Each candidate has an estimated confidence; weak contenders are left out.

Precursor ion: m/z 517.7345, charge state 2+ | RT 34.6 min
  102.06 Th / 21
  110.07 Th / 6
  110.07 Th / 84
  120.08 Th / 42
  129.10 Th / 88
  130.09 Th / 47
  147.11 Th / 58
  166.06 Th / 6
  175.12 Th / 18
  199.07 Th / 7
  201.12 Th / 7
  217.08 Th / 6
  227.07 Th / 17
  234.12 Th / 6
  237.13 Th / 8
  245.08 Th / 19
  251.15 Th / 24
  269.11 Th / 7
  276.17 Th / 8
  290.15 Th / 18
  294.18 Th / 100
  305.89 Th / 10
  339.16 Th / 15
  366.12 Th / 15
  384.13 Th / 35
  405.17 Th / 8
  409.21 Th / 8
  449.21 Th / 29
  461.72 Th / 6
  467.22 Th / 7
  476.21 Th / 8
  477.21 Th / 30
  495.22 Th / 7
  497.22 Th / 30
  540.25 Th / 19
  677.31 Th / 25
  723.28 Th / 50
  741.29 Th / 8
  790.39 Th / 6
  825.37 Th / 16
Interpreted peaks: {"147.11": "y1", "294.18": "y2", "409.21": "y3", "540.25": "y4", "677.31": "y5", "339.16": "y5^2", "790.39": "y6", "245.08": "b2", "495.22": "b4", "741.29": "b6", "129.10": "y1-H2O", "130.09": "y1-NH3", "276.17": "y2-H2O", "227.07": "b2-H2O", "477.21": "b4-H2O", "723.28": "b6-H2O", "102.06": "a1", "217.08": "a2", "467.22": "a4", "251.15": "internal-LH", "269.11": "internal-HM", "384.13": "internal-HMD", "497.22": "internal-DLHM", "110.07": "H immonium", "120.08": "F immonium"}
Candidate: EDLHMDFK
Assignment confidence: 0.99
PTMs: none; Theoretical neutral mass: 1033.4539 Da; Bonds covered: 6 of 7; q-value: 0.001; From protein: Interleukin-1 receptor type 2 (IL1R2, P27930); Residues: 318-325; Order not shown by the fragments: E1-D2

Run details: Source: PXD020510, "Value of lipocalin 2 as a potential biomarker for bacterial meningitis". Species of origin: Homo sapiens. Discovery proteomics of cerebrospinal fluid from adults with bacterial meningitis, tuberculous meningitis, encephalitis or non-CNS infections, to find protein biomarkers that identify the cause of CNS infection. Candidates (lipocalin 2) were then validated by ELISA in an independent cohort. Sample details: material: cerebrospinal fluid. Enzyme: trypsin. MS/MS acquired on Q Exactive HF.